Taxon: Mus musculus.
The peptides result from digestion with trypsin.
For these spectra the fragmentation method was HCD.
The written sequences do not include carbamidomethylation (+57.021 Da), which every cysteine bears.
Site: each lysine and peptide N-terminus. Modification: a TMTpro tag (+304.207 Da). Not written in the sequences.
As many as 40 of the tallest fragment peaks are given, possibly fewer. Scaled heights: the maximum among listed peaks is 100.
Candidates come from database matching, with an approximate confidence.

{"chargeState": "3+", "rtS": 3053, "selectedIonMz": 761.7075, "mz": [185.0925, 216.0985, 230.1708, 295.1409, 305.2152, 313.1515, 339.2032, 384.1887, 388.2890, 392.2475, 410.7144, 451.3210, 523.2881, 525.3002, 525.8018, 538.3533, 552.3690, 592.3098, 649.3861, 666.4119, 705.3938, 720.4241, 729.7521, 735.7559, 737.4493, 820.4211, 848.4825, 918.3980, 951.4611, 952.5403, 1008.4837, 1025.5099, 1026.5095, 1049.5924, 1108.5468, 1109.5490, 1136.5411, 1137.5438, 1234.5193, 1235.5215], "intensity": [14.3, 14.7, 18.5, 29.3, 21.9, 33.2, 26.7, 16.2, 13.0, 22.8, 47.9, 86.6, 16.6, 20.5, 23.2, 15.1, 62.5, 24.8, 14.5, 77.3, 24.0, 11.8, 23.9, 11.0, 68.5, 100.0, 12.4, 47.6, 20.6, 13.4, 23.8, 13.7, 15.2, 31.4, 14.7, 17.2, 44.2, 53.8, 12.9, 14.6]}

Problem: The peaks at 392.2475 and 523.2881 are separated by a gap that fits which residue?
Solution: It works out to 131.0406, which fits methionine (M) (residue mass 131.0405).

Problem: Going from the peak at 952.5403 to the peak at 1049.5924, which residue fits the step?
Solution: Gap of 97.0521 observed, consistent with residue mass 97.0528 for proline (P).

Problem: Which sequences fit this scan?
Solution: SMS(ph)LDMGQPSQANTK
Confidence: high, 99%
Runners-up: n/a

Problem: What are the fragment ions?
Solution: 185.0925 (internal PS) | 216.0985 (internal SQ) | 295.1409 (internal QPS-H2O) | 305.2152 (cleaved tag) | 313.1515 (internal QPS) | 384.1887 (internal PSQA) | 392.2475 (b1) | 451.3210 (y1) | 523.2881 (b2) | 525.3002 (y7 2+) | 525.8018 (y7 2+ 13C) | 552.3690 (y2) | 592.3098 (b3-H3PO4) | 649.3861 (y3-NH3) | 666.4119 (y3) | 705.3938 (b4-H3PO4) | 720.4241 (y4-NH3) | 737.4493 (y4) | 820.4211 (b5-H3PO4) | 848.4825 (y5-NH3) | 918.3980 (b5) | 951.4611 (b6-H3PO4) | 952.5403 (y6) | 1008.4837 (b7-H3PO4) | 1049.5924 (y7) | 1136.5411 (b8-H3PO4) | 1137.5438 (b8-H3PO4 13C) | 1234.5193 (b8) | 1235.5215 (b8 13C)

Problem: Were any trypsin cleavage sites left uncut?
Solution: No.